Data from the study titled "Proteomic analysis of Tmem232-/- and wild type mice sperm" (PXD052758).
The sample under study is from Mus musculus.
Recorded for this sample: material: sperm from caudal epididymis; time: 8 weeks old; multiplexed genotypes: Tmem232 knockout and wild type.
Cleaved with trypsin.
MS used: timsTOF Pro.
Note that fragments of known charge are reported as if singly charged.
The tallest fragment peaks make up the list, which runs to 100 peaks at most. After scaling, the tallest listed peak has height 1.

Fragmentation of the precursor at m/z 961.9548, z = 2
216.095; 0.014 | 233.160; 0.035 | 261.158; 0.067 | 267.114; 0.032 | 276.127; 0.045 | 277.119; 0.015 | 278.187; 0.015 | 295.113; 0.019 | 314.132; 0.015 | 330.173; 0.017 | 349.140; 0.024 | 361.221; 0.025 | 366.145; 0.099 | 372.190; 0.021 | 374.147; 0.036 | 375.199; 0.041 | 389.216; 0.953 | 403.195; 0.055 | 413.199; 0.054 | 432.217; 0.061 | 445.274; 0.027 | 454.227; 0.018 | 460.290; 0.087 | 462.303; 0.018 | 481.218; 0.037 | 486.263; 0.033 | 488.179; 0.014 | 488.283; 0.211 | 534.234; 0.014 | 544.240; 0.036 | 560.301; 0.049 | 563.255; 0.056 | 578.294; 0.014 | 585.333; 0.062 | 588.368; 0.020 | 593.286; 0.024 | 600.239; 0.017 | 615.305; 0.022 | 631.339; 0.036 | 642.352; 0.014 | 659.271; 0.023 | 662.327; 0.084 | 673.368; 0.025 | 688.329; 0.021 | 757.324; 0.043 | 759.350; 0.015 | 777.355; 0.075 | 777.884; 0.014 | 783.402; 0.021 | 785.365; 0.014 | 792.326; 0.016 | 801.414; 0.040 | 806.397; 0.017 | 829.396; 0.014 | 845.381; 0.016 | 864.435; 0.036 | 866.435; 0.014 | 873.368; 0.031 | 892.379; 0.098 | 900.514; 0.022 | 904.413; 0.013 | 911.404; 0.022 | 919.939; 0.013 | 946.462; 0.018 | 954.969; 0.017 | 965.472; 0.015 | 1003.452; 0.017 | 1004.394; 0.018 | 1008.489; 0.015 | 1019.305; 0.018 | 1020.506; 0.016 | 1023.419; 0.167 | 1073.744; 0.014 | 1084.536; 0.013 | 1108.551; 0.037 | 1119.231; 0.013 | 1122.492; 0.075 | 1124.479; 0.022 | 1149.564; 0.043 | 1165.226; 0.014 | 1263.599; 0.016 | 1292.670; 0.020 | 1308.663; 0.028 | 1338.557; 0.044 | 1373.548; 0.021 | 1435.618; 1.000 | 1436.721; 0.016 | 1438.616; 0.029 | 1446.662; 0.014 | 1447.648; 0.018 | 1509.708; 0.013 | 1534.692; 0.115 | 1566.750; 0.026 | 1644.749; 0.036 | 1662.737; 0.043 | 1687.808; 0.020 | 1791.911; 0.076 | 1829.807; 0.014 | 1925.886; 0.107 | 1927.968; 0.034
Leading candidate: IFQVPSEVMDDVMQER (99%)
Monoisotopic mass: 1921.8914 Da | Share of listed intensity explained: 66% | Bonds covered: 11 of 15 | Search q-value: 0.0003 | From protein: Spermatogenesis-associated protein 19, mitochondrial (Spata19, Q9DAQ9) | Protein's organism: Mus musculus | Residues the ladder does not order: I1-F2, S6-E7, Q14-R16
What each peak is: 432.217 is y3 | 563.255 is y4 | 662.327 is y5 | 777.355 is y6 | 892.379 is y7 | 1023.419 is y8 | 1122.492 is y9 | 1338.557 is y11 | 1435.618 is y12 | 1534.692 is y13 | 1662.737 is y14 | 261.158 is b2 | 389.216 is b3 | 488.283 is b4 | 585.333 is b5 | 801.414 is b7 | 759.350 is y6-H2O | 1644.749 is y14-H2O | 372.190 is b3-NH3 | 783.402 is b7-H2O | 361.221 is a3 | 460.290 is a4 | 314.132 is int PSE | 375.199 is int FQV | 413.199 is int VPSE | 544.240 is int PSEVM | 659.271 is int PSEVMD